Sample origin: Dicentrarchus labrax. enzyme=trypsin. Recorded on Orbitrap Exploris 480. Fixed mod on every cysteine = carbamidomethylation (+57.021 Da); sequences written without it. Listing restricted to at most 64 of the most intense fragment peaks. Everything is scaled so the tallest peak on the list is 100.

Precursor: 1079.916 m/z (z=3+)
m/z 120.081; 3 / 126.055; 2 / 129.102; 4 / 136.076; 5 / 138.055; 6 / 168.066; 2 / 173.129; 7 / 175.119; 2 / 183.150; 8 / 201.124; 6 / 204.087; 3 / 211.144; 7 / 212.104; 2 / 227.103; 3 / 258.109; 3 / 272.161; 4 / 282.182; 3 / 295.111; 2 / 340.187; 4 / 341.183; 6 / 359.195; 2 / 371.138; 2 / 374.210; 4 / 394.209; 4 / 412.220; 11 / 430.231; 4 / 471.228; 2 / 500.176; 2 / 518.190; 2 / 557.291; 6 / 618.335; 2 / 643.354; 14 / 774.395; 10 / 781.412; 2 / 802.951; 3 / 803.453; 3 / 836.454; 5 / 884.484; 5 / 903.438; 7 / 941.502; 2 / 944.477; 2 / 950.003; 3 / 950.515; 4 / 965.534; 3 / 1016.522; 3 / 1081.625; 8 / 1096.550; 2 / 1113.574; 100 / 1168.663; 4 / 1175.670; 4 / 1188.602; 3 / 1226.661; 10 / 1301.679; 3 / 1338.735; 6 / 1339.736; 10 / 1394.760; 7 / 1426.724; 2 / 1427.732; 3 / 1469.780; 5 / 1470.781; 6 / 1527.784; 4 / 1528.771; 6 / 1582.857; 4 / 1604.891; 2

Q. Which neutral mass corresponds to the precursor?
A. It comes to 3236.726 Da, via (m/z − 1.00728) × 3.

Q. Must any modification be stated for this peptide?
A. Nope.

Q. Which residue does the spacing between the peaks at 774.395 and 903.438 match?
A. They sit 129.043 apart, and that matches glutamate (E) (residue mass 129.043).

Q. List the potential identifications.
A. SIASAPALIKSEPEPIYMLIPLEMPSANVR (0.98)

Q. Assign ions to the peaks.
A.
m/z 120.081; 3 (?) / 126.055; 2 (?) / 129.102; 4 (?) / 136.076; 5 (imm(Y)) / 138.055; 6 (?) / 168.066; 2 (?) / 173.129; 7 (a(2)) / 175.119; 2 (y(1)) / 183.150; 8 (int. PI-CO) / 201.124; 6 (b(2)) / 204.087; 3 (?) / 211.144; 7 (int. PI) / 212.104; 2 (?) / 227.103; 3 (int. EP) / 258.109; 3 (?) / 272.161; 4 (b(3)) / 282.182; 3 (int. PAL) / 295.111; 2 (int. YM) / 340.187; 4 (int. EPI) / 341.183; 6 (b(4)-H2O) / 359.195; 2 (b(4)) / 371.138; 2 (?) / 374.210; 4 (int. PIY) / 394.209; 4 (?) / 412.220; 11 (b(5)-H2O) / 430.231; 4 (b(5)) / 471.228; 2 (int. PLEM) / 500.176; 2 (?) / 518.190; 2 (?) / 557.291; 6 (y(10)++) / 618.335; 2 (int. PIYML) / 643.354; 14 (y(6)) / 774.395; 10 (y(7)) / 781.412; 2 (?) / 802.951; 3 (b(16)++) / 803.453; 3 (b(16)++ 13C) / 836.454; 5 (?) / 884.484; 5 (b(17)++) / 903.438; 7 (y(8)) / 941.502; 2 (?) / 944.477; 2 (?) / 950.003; 3 (b(18)++) / 950.515; 4 (?) / 965.534; 3 (?) / 1016.522; 3 (y(9)) / 1081.625; 8 (?) / 1096.550; 2 (y(10)-NH3) / 1113.574; 100 (y(10)) / 1168.663; 4 (b(12)) / 1175.670; 4 (?) / 1188.602; 3 (?) / 1226.661; 10 (y(11)) / 1301.679; 3 (?) / 1338.735; 6 (?) / 1339.736; 10 (y(12)) / 1394.760; 7 (b(14)) / 1426.724; 2 (?) / 1427.732; 3 (?) / 1469.780; 5 (?) / 1470.781; 6 (y(13)) / 1527.784; 4 (?) / 1528.771; 6 (?) / 1582.857; 4 (?) / 1604.891; 2 (b(16))

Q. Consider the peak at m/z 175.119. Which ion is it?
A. The peak at m/z 175.119 is the ion y(1), which here means the last residue (R), charge 1+.

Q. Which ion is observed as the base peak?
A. Assignment for m/z 1113.574: y(10), i.e. the last 10 residues (PLEMPSANVR), charge 1+.